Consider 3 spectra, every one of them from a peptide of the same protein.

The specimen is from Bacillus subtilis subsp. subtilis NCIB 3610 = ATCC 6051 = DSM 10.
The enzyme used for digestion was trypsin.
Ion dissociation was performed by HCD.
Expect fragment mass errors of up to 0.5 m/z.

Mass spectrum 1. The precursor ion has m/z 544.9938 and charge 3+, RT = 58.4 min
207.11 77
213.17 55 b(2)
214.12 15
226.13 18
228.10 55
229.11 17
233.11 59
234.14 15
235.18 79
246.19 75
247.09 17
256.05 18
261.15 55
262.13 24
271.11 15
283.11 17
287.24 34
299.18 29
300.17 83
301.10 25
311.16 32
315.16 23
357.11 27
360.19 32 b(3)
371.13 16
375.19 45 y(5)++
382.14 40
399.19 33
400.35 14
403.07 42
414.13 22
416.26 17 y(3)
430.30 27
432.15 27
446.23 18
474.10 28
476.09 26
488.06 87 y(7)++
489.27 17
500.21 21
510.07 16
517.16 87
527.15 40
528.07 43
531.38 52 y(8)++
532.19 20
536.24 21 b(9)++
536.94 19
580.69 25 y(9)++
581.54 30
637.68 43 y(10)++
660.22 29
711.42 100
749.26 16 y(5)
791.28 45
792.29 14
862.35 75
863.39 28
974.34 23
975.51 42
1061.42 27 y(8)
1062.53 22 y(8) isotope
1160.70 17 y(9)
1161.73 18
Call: IVFIVSPQWFIKR, 99%

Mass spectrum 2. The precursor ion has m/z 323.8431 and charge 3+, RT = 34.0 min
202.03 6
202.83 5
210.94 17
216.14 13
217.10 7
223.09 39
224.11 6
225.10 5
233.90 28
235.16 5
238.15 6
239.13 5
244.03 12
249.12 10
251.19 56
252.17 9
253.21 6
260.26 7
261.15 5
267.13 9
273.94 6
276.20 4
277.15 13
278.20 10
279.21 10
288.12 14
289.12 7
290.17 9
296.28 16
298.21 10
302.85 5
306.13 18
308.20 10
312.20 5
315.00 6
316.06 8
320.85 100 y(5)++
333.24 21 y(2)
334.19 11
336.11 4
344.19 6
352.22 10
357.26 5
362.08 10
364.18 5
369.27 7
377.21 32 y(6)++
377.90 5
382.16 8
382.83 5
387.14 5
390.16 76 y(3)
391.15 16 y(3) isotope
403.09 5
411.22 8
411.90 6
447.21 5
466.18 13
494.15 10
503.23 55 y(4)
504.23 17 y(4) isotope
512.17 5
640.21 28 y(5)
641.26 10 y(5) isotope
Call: DTIHIGWK, 99%

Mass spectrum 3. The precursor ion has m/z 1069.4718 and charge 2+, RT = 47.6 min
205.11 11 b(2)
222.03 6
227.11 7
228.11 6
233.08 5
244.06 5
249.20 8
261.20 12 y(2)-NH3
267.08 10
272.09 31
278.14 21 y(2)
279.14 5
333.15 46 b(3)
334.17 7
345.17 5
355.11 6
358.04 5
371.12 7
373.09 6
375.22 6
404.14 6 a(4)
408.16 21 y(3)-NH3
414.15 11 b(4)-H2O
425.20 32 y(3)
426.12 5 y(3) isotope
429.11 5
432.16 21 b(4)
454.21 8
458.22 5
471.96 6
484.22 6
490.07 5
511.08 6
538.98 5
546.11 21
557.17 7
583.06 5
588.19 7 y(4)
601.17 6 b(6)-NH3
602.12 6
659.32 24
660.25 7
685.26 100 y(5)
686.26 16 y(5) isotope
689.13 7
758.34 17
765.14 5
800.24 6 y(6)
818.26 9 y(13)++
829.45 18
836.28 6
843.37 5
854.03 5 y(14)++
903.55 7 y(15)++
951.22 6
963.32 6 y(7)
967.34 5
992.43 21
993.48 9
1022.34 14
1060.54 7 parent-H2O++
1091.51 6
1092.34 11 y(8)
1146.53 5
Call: GFQVADFSGHEYDPYFMK, 99%

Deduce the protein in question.
Protein DltD (dltD, P39578).

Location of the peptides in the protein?
IVFIVSPQWFIKR (122-134), GFQVADFSGHEYDPYFMK (346-363), DTIHIGWK (364-371).

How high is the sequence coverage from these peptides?
A total of 39 of 392 residues (10%).